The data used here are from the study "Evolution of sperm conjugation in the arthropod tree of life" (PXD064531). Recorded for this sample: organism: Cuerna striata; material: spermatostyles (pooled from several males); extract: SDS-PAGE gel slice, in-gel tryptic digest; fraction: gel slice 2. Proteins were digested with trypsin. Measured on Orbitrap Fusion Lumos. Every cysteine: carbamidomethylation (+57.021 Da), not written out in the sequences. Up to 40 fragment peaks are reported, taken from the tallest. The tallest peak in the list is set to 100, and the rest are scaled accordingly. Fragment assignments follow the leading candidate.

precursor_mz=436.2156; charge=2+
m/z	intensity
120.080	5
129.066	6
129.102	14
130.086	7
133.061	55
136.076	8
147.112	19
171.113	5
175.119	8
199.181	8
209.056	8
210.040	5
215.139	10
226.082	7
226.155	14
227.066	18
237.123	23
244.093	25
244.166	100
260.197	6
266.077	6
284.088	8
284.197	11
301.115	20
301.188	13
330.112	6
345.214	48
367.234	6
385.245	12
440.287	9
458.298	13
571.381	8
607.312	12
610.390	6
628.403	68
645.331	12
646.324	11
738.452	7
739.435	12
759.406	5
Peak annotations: 129.10 -> y1-H2O, 130.09 -> y1-NH3, 136.08 -> imm Y, 147.11 -> y1, 237.12 -> a2, 260.20 -> y2, 607.31 -> y5
ID: TYDTMIK 0.90
Modifications: none; Molecular formula: C38H62N8O13S; Precursor error: +1.1 ppm; Intensity explained: 14%; Bonds covered: 3 of 6; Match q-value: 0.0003; Source protein: Aminopeptidase (g.39303, A0A1B6FHQ9); Protein positions: 810-816; Precursor neutral mass: 870.417 Da; Order taken from the database: T1-Y2, D3-M5
Likely also present: DQGLITPK (2+), giving 244.09 -> b2, 244.17 -> y2, 301.12 -> b3, 345.21 -> y3, 458.30 -> y4, 571.38 -> y5, 628.40 -> y6